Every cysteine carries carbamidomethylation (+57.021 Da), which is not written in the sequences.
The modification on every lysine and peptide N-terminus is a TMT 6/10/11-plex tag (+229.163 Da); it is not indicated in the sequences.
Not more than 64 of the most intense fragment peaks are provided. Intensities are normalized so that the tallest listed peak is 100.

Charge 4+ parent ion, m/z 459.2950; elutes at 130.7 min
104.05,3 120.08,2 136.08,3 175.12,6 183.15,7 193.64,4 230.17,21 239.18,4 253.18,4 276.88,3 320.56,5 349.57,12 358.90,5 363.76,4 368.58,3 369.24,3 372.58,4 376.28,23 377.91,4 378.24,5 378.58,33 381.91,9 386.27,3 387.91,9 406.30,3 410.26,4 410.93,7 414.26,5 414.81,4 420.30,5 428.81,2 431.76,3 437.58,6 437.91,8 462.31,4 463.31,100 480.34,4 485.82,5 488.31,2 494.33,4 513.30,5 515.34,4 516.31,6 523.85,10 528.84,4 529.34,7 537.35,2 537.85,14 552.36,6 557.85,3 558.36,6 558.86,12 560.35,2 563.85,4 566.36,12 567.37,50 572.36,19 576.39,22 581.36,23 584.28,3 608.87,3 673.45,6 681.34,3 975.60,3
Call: RKIMSSPLSK, probability 0.99
Formula: C73[13C]12H151N18[15N]3O20S
Matched intensity: 48%
Cleavages seen: 8 of 9
Precursor neutral mass: 1833.151 Da
Order not fixed by the main ion series: K2-I3
Fragment annotation: y2 463.31, y1 376.28, b6^2+ 581.36, y3 576.39, whole tag 230.17, b6-H2O^2+ 572.36, b5^2+ 537.85, b6^3+ 387.91, b5-NH3^2+ 529.34, y4 673.45, b4-NH3^2+ 485.82, b5^3+ 358.90, b1^2+ 193.64, b4^2+ 494.33, b5-H2O^2+ 528.84, b2-NH3^2+ 363.76, b1 386.27, Imm-M 104.05, b3^2+ 428.81

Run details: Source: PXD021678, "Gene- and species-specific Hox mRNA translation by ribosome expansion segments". Material from Mus musculus was analysed. The sample: strain: C3H/10T1/2; material: cell lysate; extract: 4xS1m aptamer RNA pulldown, RNase A eluate. Digestion: trypsin. MS instrument: LTQ Orbitrap Elite | fragmentation: HCD.